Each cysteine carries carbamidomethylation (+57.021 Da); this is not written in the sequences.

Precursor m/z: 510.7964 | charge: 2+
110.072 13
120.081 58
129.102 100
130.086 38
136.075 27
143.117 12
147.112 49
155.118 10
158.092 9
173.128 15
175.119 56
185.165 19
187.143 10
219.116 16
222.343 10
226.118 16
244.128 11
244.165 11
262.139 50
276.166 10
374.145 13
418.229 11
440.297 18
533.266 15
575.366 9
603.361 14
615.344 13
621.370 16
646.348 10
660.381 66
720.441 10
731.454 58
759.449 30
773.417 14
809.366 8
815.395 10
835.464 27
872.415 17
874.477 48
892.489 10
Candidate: RVALYGVDK, 0.99
PTMs: none
Formula: C46H77N13O13
Theoretical neutral mass: 1019.5764 Da
Precursor error: +1.8 ppm
Intensity explained: 55%
Backbone bonds with an ion: 5 of 8
Measured neutral mass: 1019.578 Da
Order not fixed by the main ion series: R1-L4
Identified fragments: 147.112 is y1; 262.139 is y2; 418.229 is y4; 440.297 is b4; 603.361 is b5; 660.381 is b6; 759.449 is b7; 874.477 is b8; 129.102 is y1-H2O; 130.086 is y1-NH3; 244.128 is y2-H2O; 575.366 is a5; 731.454 is a7; 136.075 is immonium Y

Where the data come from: The sample: organism: Homo sapiens; material: ancient dental calculus; protein fraction: insoluble (GuHCl). The protease here was trypsin.